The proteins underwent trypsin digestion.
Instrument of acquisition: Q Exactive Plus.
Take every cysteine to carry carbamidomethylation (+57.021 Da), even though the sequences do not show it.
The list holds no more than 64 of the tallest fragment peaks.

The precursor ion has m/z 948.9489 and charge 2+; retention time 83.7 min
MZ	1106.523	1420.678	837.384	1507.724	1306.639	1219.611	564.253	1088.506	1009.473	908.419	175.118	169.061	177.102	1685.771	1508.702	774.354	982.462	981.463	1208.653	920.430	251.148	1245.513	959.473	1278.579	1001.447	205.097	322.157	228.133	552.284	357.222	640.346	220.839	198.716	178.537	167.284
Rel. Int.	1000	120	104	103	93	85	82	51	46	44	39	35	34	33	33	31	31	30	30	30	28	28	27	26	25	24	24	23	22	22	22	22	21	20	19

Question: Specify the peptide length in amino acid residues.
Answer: It contains 20 residues.

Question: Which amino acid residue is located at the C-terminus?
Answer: Arginine, symbol R.

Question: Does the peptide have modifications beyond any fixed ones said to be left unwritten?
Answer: None to report.

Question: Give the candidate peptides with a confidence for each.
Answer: GFGQSNSLPTASSVGSGMGR 0.99

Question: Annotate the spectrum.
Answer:
y12	1106.523
y15	1420.678
y9	837.384
y16	1507.724
y14	1306.639
y13	1219.611
y6	564.253
y12-H2O	1088.506
y11	1009.473
y10	908.419
y1	175.118
a2	177.102
y19²⁺	920.430
b2	205.097

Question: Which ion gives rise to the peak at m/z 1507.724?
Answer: Ion y16 is the peak at m/z 1507.724: the last 16 residues (SNSLPTASSVGSGMGR), charge 1+.

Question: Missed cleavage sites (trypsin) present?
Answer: There are none.

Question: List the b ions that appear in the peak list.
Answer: b2.